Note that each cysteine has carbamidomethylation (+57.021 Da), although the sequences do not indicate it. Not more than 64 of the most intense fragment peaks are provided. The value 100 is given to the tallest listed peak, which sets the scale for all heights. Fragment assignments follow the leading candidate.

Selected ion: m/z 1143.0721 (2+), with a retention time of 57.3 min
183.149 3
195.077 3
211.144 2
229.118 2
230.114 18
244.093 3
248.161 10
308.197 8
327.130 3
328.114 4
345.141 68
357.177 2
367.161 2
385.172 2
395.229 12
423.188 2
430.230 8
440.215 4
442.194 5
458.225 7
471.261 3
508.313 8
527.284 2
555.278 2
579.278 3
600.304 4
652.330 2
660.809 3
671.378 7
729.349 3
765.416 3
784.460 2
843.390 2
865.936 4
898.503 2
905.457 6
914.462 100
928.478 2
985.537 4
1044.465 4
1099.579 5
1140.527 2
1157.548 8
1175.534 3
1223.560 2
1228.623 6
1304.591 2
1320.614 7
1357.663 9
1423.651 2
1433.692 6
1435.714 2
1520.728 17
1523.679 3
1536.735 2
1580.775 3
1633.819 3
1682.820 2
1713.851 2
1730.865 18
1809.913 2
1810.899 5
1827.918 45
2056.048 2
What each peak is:
y2	248.16
y3	395.23
y4	508.31
y5	671.38
y6	784.46
y7	898.50
y8	985.54
y9	1099.58
y10	1228.62
y11	1357.66
y12	1520.73
y13	1633.82
y14	1730.87
y14++	865.94
y15	1827.92
y15++	914.46
b2	230.11
b3	345.14
b4	458.23
b5	555.28
b6	652.33
b7	765.42
b8	928.48
y14-NH3	1713.85
y15-H2O	1809.91
y15-NH3	1810.90
y15-H2O++	905.46
b3-H2O	327.13
b3-NH3	328.11
b4-H2O	440.22
a4	430.23
a5	527.28
int(LP-CO)	183.15
int(LP)	211.14
int(DL)	229.12
int(QD)	244.09
int(LPP)	308.20
int(QDL)	357.18
int(PPIY)	471.26
int(PPIYE)	600.30
int(PPIYEE)	729.35
Call: TQDLPPIYEENSNLYLFTK
Assignment confidence: high
Modified residues: none; Elemental formula: C105H157N23O34; Theoretical neutral mass: 2284.1263 Da; Error: +1.5 ppm; Matched intensity: 86%; Bonds covered: 16 of 18; Protein's organism: Synechocystis sp.; Observed mass: 2284.130 Da

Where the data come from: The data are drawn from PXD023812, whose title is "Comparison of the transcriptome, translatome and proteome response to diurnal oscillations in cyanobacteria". Sampled organism(s): Synechocystis sp. PCC 6803 substr. GT-I. Experimental condition: strain: PCC 6803 substrain GT-I; material: cells; medium: BG-11; setting: turbidostat photobioreactor, artificial day-night light regime, 7% CO2. Digested with trypsin. The spectra come from Q Exactive HF, and fragmentation was by HCD.